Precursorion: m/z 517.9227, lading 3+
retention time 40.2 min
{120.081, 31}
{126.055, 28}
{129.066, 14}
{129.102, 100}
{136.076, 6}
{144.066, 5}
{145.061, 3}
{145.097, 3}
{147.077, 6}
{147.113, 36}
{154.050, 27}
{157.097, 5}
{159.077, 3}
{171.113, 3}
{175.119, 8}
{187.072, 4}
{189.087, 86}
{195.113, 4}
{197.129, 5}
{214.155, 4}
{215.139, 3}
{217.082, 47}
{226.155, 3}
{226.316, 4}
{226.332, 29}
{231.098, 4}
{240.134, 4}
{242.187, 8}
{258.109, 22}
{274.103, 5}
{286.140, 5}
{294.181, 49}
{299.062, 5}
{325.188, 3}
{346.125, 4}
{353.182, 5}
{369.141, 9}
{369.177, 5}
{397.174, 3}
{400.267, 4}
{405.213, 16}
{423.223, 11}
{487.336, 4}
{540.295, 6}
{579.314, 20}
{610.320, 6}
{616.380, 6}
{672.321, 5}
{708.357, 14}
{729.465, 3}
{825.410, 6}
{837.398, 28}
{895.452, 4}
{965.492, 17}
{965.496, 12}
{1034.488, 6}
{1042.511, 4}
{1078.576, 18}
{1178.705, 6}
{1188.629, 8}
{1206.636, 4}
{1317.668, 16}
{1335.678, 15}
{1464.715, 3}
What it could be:
- SEEQLKEEGVEFK | 0.99
Calculated mass: 1550.7464 Da; Bonds covered: 11 of 12; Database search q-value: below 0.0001; Taxon: Rattus norvegicus; Neutral mass: 1550.746 Da
Interpreted peaks:
{120.081, 31} imm F
{126.055, 28} unknown
{129.066, 14} unknown
{129.102, 100} y1-H2O
{136.076, 6} unknown
{144.066, 5} unknown
{145.061, 3} unknown
{145.097, 3} unknown
{147.077, 6} unknown
{147.113, 36} y1
{154.050, 27} unknown
{157.097, 5} int(GV)
{159.077, 3} int(EG-CO)
{171.113, 3} unknown
{175.119, 8} unknown
{187.072, 4} int(EG)
{189.087, 86} a2
{195.113, 4} unknown
{197.129, 5} unknown
{214.155, 4} unknown
{215.139, 3} unknown
{217.082, 47} b2
{226.155, 3} unknown
{226.316, 4} unknown
{226.332, 29} unknown
{231.098, 4} unknown
{240.134, 4} unknown
{242.187, 8} int(LK)
{258.109, 22} int(EQ)
{274.103, 5} unknown
{286.140, 5} int(EGV)
{294.181, 49} y2
{299.062, 5} unknown
{325.188, 3} unknown
{346.125, 4} b3
{353.182, 5} unknown
{369.141, 9} unknown
{369.177, 5} unknown
{397.174, 3} unknown
{400.267, 4} unknown
{405.213, 16} y3-H2O
{423.223, 11} y3
{487.336, 4} unknown
{540.295, 6} unknown
{579.314, 20} y5
{610.320, 6} unknown
{616.380, 6} unknown
{672.321, 5} unknown
{708.357, 14} y6
{729.465, 3} unknown
{825.410, 6} unknown
{837.398, 28} y7
{895.452, 4} unknown
{965.492, 17} y8
{965.496, 12} unknown
{1034.488, 6} unknown
{1042.511, 4} unknown
{1078.576, 18} y9
{1178.705, 6} unknown
{1188.629, 8} y10-H2O
{1206.636, 4} y10
{1317.668, 16} y11-H2O
{1335.678, 15} y11
{1464.715, 3} y12
Probable co-eluting peptide: GGGEPKGELLEAIKR, 3+, precursor 518.63. Ions: 175.12 (y1), 487.34 (y4), 616.38 (y5), 729.47 (y6), 825.41 (b9)

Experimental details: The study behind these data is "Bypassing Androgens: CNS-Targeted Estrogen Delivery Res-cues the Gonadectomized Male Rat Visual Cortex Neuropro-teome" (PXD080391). The biological material was derived from Rattus norvegicus. Conditions of this sample: strain: Brown Norway; material: visual cortex. The proteins underwent trypsin digestion. Spectra from Orbitrap Exploris 480.